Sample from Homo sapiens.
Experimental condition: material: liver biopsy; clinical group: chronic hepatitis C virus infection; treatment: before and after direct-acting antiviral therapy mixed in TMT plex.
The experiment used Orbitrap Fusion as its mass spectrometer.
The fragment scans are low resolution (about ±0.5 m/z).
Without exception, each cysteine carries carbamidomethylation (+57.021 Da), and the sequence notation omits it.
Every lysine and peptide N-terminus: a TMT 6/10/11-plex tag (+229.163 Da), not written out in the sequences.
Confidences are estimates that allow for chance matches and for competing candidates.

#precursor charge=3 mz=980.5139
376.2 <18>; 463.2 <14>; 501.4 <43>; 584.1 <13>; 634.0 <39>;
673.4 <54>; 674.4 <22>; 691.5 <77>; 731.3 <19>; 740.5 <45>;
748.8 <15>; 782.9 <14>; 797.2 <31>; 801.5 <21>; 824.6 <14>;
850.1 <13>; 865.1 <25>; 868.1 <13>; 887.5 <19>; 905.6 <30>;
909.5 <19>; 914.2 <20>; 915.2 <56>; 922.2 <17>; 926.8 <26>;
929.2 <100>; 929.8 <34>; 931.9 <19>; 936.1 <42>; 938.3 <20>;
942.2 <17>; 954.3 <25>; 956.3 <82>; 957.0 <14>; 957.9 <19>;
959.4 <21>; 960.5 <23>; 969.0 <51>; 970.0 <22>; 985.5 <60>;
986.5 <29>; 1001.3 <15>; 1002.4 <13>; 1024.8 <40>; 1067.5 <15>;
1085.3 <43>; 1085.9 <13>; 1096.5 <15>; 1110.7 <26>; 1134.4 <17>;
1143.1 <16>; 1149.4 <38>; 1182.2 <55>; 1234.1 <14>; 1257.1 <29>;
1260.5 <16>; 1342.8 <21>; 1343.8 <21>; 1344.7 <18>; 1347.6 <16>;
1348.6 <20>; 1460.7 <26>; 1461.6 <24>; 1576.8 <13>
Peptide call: VVSSEGGRPS[+79.9663]VDLSFQPSQPLSK
P(correct): 0.95
Mods: phosphorylation on S10
Calculated mass: 2938.5207 Da
Error: -0.3 ppm
Share of listed intensity explained: 49%
Cleavages seen: 11 of 22
Identified fragments: y1 (376.2), y2 (463.2), b8++ (501.4), b11-H3PO4++ (634.0), y4 (673.4), y4 isotope (674.4), b12-H3PO4++ (691.5), b12++ (740.5), b13++ (797.2), y5 (801.5), b15-H3PO4++ (865.1), b15++ (914.2), b16-H3PO4++ (929.2), b16-H2O++ (969.0), y7 (985.5), y7 isotope (986.5), b19-H3PO4++ (1085.3), b19++ (1134.4), b20++ (1182.2), y21++ or y22-H3PO4++ (1257.1), y9 (1260.5), y10 (1347.6), y11 (1460.7), y11 isotope (1461.6)